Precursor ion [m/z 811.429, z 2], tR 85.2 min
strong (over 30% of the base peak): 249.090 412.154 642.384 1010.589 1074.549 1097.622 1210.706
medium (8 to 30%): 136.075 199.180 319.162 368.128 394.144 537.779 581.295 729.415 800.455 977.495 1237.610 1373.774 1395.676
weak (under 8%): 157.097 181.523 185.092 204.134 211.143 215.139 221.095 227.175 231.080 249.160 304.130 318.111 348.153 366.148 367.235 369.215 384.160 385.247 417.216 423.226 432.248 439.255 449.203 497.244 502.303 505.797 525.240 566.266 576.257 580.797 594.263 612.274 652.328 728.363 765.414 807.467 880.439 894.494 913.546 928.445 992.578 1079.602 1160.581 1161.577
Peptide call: M(ox)TYLSPIASPLLDGK (almost certain, 99%)
Mods: oxidation on M1 | Chemical formula: C73H120N16O23S | Theoretical neutral mass: 1620.8433 Da | Explained intensity: 62% | Species: Toxoplasma gondii | Precursor neutral mass: 1620.843 Da | Residues whose order the peaks leave open: M1-T2, P10-L11, G14-K15
Peak assignments:
imm. Y: 136.075
b2-CH4SO: 185.092
y2: 204.134
int PI: 211.143
a2: 221.095
b2-H2O: 231.080
b2: 249.090
y3: 319.162
b3-CH4SO: 348.153
int SPIA: 369.215
a3: 384.160
b3-H2O: 394.144
b3: 412.154
y4: 432.248
int PLLD: 439.255
a4: 497.244
y10++: 505.797
b4: 525.240
b5-H2O: 594.263
b5: 612.274
y6: 642.384
y7: 729.415
y8: 800.455
y9: 913.546
y10-H2O: 992.578
y10: 1010.589
y11-H2O: 1079.602
y11: 1097.622
y12: 1210.706
y13: 1373.774
Likely also present: LLGTYPPDISAFAEK, charge 2, m/z 811.43; its peaks: b2 227.175, b4 385.247, y6 652.328, y7 765.414, y8 880.439, y9 977.495, y10 1074.549, y11 1237.610, y13 1395.676

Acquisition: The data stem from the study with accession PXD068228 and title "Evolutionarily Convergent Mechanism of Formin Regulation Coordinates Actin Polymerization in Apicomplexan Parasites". Source organism: Toxoplasma gondii ME49. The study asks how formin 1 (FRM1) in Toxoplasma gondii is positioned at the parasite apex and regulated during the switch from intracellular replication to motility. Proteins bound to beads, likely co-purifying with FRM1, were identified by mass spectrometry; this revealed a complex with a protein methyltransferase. Sample conditions: strain: ME49; extract: in-gel tryptic digest. Proteins were subjected to digestion with trypsin. Spectra were acquired on Orbitrap Eclipse.